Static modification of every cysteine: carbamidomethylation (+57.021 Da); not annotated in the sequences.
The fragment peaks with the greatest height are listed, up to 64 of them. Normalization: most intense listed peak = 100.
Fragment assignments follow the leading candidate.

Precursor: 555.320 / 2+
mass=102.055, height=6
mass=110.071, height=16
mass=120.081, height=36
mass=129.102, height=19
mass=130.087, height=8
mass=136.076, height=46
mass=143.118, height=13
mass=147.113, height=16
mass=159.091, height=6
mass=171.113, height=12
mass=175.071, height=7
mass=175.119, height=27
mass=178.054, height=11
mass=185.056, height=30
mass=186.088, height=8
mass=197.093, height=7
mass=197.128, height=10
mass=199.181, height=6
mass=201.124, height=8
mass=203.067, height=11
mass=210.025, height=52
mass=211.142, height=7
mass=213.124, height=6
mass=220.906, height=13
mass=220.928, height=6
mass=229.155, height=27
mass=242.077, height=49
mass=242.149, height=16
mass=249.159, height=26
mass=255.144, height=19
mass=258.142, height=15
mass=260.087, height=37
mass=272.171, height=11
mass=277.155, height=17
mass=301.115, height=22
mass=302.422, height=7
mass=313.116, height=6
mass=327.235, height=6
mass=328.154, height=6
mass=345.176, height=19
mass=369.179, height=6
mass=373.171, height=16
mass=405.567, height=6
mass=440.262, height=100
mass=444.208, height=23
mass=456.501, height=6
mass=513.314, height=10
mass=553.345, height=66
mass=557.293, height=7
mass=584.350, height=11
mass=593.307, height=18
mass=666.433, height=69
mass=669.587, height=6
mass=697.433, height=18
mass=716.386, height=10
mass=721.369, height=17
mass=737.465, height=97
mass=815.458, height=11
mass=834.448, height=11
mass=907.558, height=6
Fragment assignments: 175.119 is y1 +R | 272.171 is y2 +P | 440.262 is y4 +PA | 553.345 is y5 +I | 666.433 is y6 +I | 737.465 is y7 +A | 203.067 is b2 +DS | 260.087 is b3 +G | 373.171 is b4 +L | 444.208 is b5 +A | 557.293 is b6 +I | 255.144 is y2-NH3 | 185.056 is b2-H2O | 242.077 is b3-H2O | 175.071 is a2 | 345.176 is a4 | 143.118 is internal GL-CO | 171.113 is internal GL | 211.142 is internal IP | 242.149 is internal GLA | 258.142 is internal SGL
Best hit: DSGLAIIPAPR
Match probability: 0.99
PTMs: none; Calculated mass: 1108.6241 Da; Bond coverage: 8 of 10; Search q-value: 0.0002; Residues the ladder does not order: D1-S2, P8-A9

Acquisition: The enzyme used for digestion was trypsin. The peptides were measured on Orbitrap Fusion. Fragments with a clear isotope pattern were recalculated as singly charged ions.